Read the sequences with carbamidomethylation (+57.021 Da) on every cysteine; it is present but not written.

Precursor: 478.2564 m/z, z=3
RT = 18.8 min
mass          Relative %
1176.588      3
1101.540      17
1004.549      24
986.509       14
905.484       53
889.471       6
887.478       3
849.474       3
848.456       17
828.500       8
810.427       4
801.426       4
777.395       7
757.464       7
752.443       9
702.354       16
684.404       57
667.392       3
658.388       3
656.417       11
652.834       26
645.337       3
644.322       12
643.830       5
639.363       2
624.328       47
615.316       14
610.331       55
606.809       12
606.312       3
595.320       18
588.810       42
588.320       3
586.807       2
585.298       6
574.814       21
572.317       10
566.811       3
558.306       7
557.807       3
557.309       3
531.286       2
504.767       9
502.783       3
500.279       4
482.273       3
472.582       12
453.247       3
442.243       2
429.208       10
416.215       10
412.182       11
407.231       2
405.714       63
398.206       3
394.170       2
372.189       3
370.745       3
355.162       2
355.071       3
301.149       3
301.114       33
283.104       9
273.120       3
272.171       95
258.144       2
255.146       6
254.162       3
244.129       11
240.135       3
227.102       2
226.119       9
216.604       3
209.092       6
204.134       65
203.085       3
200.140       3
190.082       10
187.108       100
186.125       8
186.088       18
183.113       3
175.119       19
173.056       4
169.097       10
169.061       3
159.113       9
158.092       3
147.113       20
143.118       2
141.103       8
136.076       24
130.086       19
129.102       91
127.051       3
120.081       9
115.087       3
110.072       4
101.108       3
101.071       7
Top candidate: KDGQVGYLRPDGK
Confidence: 99%
Modified residues: none
Formula: C62H101N19O20
Calculated mass: 1431.7470 Da
Precursor mass error: +0.2 ppm
Explained intensity: 50%
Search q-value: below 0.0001
Species: Frankia alni
Residues the ladder does not order: Y7-L8
Ion assignments: y1 = 147.113; y2 = 204.134; y4 = 416.215; y5 = 572.317; y7 = 848.456; y8 = 905.484; y8++ = 453.247; y9 = 1004.549; y9++ = 502.783; y10++ = 566.811; y11++ = 595.320; y12++ = 652.834; b2 = 244.129; b3 = 301.149; b4 = 429.208; b6 = 585.298; b10++ = 557.807; b11++ = 615.316; b12++ = 643.830; y1-H2O = 129.102; y1-NH3 = 130.086; y2-H2O = 186.125; y2-NH3 = 187.108; y4-H2O = 398.206; y6-H2O = 667.392; y8-H2O = 887.478; y10-NH3++ = 558.306; y11-NH3++ = 586.807; y12-NH3++ = 644.322; b2-H2O = 226.119; b2-NH3 = 227.102; b4-NH3 = 412.182; b9-H2O++ = 500.279; b11-H2O++ = 606.312; b11-NH3++ = 606.809; a1 = 101.108; a6 = 557.309; precursor-NH3+++ = 472.582; internal-DGQ = 301.114; internal-LRPD = 482.273; imm Q = 101.071; imm Y = 136.076

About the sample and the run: Sample from Frankia alni ACN14a. Experimental condition: strain: ACN14a. The protease here was trypsin. Acquisition instrument: Q Exactive.